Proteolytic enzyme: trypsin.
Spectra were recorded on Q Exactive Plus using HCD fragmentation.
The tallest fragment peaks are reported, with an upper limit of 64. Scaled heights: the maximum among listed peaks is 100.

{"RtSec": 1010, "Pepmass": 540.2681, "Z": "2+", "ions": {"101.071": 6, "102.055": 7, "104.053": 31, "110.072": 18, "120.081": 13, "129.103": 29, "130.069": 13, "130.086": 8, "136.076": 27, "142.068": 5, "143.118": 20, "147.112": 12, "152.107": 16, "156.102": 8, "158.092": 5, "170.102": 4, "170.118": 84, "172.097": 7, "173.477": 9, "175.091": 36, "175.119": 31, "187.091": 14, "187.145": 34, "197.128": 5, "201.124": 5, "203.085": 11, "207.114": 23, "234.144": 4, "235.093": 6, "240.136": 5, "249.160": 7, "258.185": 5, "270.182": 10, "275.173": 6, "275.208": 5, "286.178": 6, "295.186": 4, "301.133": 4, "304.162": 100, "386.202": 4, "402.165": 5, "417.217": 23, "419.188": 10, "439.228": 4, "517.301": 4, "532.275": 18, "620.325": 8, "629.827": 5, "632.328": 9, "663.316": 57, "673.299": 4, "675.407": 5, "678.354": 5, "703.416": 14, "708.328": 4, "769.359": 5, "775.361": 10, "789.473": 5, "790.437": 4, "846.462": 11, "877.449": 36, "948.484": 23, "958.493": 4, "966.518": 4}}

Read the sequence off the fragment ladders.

Precursor: m/z 540.2681; charge: 2+; neutral mass: 1078.522 Da.

Take water plus a proton (19.018) as the start and read the y series from the C-terminus:
y1 175.119: +156.101 = R
y2 304.162: +129.043 = E
y3 419.188: +115.026 = D
y4 532.275: +113.087 = L/I
y5 663.316: +131.041 = M
y ion 877.449: +214.133 = a gap, perhaps L/I + T
y ion 948.484: +71.035 = A
Spacing between the final y ion and MH+: 131.04 = M

b series, reading in from the N-terminus, initial value a proton (1.007):
b2 203.085: +202.078 = a gap, perhaps A + M, or D + S, or T + T
b ion 417.217: +214.132 = a gap, perhaps L/I + T

Result: MA(214.132 Da)MLDER, incomplete where a mass is shown. Each L may be isoleucine.

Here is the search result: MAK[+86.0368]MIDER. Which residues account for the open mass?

214.132: K[+86.0368], 214.132 by calculation
Total: 1078.515 Da calculated, 1078.522 Da from the precursor.

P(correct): 0.90
Fragment ions: y1 at 175.119, y2 at 304.162, y3 at 419.188, y4 at 532.275, y5 at 663.316, y6 at 877.449, y6(2+) at 439.228, y7 at 948.484, b2 at 203.085, b3 at 417.217, y1-17 at 158.092, y3-17 at 402.165, a2 at 175.091, AK[+86.0368] internal at 286.178, immonium E at 102.055, immonium M at 104.053